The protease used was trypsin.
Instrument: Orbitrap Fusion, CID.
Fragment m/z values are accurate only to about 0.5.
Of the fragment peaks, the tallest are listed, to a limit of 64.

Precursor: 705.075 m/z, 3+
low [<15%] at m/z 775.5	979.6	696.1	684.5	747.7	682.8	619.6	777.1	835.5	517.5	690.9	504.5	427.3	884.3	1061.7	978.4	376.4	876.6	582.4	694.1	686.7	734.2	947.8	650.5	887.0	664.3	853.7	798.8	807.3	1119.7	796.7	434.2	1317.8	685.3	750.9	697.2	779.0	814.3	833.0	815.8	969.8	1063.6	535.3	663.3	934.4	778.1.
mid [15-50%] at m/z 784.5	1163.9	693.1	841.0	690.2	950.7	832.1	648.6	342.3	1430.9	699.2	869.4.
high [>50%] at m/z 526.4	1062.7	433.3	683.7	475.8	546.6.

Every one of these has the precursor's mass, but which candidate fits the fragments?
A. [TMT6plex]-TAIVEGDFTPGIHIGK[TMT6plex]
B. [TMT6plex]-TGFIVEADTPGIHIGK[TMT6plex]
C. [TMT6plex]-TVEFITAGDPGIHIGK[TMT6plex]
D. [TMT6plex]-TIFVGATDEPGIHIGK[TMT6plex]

Option B. Matched b and y ions per candidate: 19 for A, 24 for B, 17 for C and 20 for D.

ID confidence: 99%
Peak identities: y1 = 376.4; y2 = 433.3; y3 = 546.6; y4 = 683.7; y4(2+) = 342.3; y5 = 796.7; y6 = 853.7; y7 = 950.7; y7(2+) = 475.8; y8(2+) = 526.4; y10(2+) = 619.6; b3 = 535.3; b4 = 648.6; b5 = 747.7; b6 = 876.6; b7 = 947.8; b8 = 1062.7; b9 = 1163.9; b9(2+) = 582.4; b11 = 1317.8; b12 = 1430.9; b13(2+) = 784.5; b14(2+) = 841.0; b11-18(2+) = 650.5; b13-18(2+) = 775.5; b14-18(2+) = 832.1; b3-18 or y8-18(2+) = 517.5; parent-18(3+) = 699.2; y2 M+1 = 434.2; y4 M+1 = 684.5; b8 M+1 = 1063.6